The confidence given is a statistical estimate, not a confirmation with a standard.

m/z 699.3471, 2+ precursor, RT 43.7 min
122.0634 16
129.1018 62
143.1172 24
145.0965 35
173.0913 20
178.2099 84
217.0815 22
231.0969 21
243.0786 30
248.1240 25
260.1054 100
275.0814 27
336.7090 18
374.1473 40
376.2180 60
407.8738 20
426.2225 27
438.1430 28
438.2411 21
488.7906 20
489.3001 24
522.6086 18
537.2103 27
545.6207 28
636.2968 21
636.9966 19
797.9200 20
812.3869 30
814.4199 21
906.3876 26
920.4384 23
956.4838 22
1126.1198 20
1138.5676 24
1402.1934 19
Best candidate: VC(cam)NYVSWIKQT (99%)
Chemical formula: C63H96N16O18S | Cleavages seen: 6 of 10 | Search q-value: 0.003 | Source protein: Serine protease 1 (PRSS1, P00760) | Taxon: Bos taurus | Peptide ends: one end was not made by the enzyme | Order taken from the database: V1-C2, V5-W7, Q10-T11
Fragment ions:
* 260.1054 = b_2
* 376.2180 = y_3
* 374.1473 = b_3
* 438.1430 = int. C(cam)NY
* 537.2103 = b_4
* 248.1240 = y_2
* 489.3001 = y_4
* 231.0969 = y_2-NH3

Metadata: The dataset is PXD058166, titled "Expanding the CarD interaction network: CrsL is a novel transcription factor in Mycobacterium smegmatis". The specimen is from Mycolicibacterium smegmatis. The protease here was trypsin. MS instrument: Orbitrap Fusion Lumos | fragmentation: HCD.